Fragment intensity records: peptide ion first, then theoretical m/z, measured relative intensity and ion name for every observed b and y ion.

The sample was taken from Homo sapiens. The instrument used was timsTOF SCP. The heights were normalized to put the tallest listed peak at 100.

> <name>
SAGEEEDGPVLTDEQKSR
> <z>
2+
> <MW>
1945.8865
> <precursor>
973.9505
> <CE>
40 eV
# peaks
262.151(56) y2+
390.246(100) y3+
474.183(55) b5+
518.305(52) y4+
603.226(43) b6+
647.347(31) y5+
718.253(54) b7+
863.422(28) y7+
976.506(51) y8+
1075.574(29) y9+
1172.627(30) y10+
1229.648(82) y11+
1344.675(13) y12+

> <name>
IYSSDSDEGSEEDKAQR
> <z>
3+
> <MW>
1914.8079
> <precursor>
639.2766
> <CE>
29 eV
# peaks
502.310(63) y4+
510.241(67) y9++
566.246(31) b5+
617.337(41) y5+
675.792(84) y12++
733.305(54) y13++
746.379(27) y6+
820.338(100) y15++
875.422(36) y7+
901.869(9) y16++
962.454(27) y8+
1019.475(33) y9+

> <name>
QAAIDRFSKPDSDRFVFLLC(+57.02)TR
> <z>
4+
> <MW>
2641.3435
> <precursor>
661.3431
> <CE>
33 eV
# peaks
328.180(55) b6++
436.197(55) y3+
549.281(46) y4+
606.340(94) y9++
662.365(33) y5+
707.369(69) y11++
764.882(34) y12++
809.434(45) y6+
813.409(100) y13++
889.453(58) b8+
1017.548(8) b9+
1055.571(8) y8+

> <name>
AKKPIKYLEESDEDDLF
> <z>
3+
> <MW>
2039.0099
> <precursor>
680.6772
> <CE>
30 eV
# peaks
279.170(76) y2+
328.234(40) b3+
425.287(30) b4+
536.332(44) b9++
538.371(32) b5+
600.853(38) b10++
644.369(24) b11++
666.466(30) b6+
701.882(60) b12++
766.404(29) b13++
823.917(71) b14++
829.529(18) b7+
881.431(100) b15++
937.973(42) b16++
942.614(7) b8+

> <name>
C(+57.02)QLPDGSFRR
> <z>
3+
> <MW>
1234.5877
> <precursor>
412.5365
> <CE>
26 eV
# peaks
283.164(9) y4++
289.096(29) b2+
311.675(69) y5++
331.220(7) y2+
369.188(49) y6++
402.181(6) b3+
417.714(100) y7++
474.257(35) y8++
478.288(6) y3+
499.233(11) b4+
538.286(21) y9++
565.320(5) y4+
622.342(24) y5+
737.369(12) y6+
834.422(10) y7+

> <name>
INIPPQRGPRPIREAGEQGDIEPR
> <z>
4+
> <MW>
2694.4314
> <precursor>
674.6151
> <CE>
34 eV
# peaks
228.134(50) b2+
272.172(85) y2+
401.214(70) y3+
514.298(100) y4+
613.859(75) b11++
629.325(45) y5+
686.347(79) y6+
748.452(56) b13++
814.405(56) y7+
1000.469(27) y9+